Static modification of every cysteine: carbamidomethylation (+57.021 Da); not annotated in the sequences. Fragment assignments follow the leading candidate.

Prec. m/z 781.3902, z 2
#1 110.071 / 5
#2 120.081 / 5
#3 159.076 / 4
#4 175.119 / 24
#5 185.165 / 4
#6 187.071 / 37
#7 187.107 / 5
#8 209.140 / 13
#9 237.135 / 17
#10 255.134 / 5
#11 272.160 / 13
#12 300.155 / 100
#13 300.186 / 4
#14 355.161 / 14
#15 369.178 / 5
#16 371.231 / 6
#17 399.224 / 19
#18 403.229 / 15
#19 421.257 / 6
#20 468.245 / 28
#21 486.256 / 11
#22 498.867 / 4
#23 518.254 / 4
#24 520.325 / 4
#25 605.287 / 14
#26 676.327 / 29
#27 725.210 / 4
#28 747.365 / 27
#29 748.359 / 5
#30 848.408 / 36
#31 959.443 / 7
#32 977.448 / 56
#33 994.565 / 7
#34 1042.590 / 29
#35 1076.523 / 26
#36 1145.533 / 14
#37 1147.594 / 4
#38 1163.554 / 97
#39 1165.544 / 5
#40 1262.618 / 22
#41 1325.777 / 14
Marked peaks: 175.119 (y1 +R) | 403.229 (y3 +LD) | 518.254 (y4 +D) | 605.287 (y5 +S) | 676.327 (y6 +A) | 747.365 (y7 +A) | 848.408 (y8 +T) | 977.448 (y9 +E) | 1076.523 (y10 +V) | 1163.554 (y11 +S) | 1262.618 (y12 +V) | 187.071 (b2 +DA) | 300.155 (b3 +L) | 399.224 (b4 +V) | 486.256 (b5 +S) | 959.443 (y9-H2O) | 1145.533 (y11-H2O) | 468.245 (b5-H2O) | 159.076 (a2) | 272.160 (a3) | 371.231 (a4) | 187.107 (internal VS)
Interpretation: DALVSVETAASDLDR
ID confidence: 99%
Other possibilities: none
Intensity explained: 79%; Backbone bonds with an ion: 12 of 14; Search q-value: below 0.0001; Source protein: Zn-ribbon protein (RAM_05955, A0A9R0NS90); Species: Amycolatopsis mediterranei; Measured neutral mass: 1560.766 Da

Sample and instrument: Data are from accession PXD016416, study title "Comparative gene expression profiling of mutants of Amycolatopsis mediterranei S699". Taxon: Amycolatopsis mediterranei S699. Sample details: material: cells. Cleavage enzyme: trypsin. These spectra were measured on Q Exactive.